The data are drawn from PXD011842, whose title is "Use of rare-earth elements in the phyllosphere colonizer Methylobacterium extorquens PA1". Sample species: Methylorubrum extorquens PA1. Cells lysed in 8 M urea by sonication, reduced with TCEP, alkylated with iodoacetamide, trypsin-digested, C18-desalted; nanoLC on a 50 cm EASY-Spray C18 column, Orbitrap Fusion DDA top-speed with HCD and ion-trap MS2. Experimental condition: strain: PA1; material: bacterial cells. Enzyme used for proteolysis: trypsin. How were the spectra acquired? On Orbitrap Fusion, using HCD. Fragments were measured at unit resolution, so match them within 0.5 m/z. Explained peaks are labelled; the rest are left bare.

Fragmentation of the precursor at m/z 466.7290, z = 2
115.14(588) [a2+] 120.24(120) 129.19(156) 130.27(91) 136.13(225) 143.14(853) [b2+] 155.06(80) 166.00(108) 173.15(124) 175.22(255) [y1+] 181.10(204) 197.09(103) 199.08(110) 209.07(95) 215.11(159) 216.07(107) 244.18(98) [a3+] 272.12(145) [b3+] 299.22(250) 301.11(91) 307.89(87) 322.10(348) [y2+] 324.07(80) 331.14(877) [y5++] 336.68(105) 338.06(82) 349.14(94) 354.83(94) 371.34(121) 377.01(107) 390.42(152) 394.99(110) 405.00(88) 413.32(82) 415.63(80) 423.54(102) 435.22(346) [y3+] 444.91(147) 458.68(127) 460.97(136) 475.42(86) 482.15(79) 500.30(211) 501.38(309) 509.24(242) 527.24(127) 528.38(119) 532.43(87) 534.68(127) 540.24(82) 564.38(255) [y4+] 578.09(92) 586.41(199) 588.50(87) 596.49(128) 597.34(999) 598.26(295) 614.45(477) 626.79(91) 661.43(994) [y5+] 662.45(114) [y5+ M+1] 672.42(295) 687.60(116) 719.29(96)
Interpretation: AAEPEIM[Oxidation]R
Confidence in the match: 0.99
PTMs: oxidation on M7; Calculated monoisotopic mass: 931.4433 Da; Mass error: +0.1 ppm; Intensity explained: 37%; Observed mass: 931.443 Da; Stretches of unproven order: none